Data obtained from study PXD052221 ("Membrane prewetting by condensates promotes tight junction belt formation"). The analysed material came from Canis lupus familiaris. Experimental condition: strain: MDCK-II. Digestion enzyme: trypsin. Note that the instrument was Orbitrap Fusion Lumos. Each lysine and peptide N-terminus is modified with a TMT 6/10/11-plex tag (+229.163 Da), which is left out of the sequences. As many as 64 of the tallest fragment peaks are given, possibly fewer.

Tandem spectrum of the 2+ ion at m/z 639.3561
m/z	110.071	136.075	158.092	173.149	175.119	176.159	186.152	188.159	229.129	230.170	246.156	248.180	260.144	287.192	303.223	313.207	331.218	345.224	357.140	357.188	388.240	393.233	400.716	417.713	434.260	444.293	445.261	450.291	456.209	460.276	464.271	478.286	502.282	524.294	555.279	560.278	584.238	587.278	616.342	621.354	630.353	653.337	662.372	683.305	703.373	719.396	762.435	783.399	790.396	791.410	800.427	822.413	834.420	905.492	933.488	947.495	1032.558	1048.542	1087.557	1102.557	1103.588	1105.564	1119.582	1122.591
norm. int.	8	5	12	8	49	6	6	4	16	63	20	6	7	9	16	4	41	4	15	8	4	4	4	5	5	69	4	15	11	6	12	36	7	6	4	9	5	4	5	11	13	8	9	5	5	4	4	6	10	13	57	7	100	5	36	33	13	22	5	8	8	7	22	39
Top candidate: TFPSGDVVAR
Conf.: very high, 99%
Other possibilities: none
Modified residues: only the fixed ones | Precursor mass error: -0.2 ppm | Explained intensity: 70% | Measured neutral mass: 1276.698 Da | Order taken from the database: none
Peak annotations: {"y1-NH3": 158.092, "y1": 175.119, "y2-NH3": 229.129, "cleaved tag": 230.170, "y2": 246.156, "a1": 303.223, "b1": 331.218, "y3": 345.224, "internal PSGD": 357.140, "y8^2": 400.716, "y4": 444.293, "a2": 450.291, "internal PSGDV": 456.209, "b2-H2O": 460.276, "b2": 478.286, "internal PSGDVV": 555.279, "y6": 616.342, "precursor-H2O^2": 630.353, "b4": 662.372, "y7": 703.373, "b5": 719.396, "y8-NH3": 783.399, "y8": 800.427, "b6": 834.420, "a7": 905.492, "b7": 933.488, "y9": 947.495, "b8": 1032.558, "b9": 1103.588}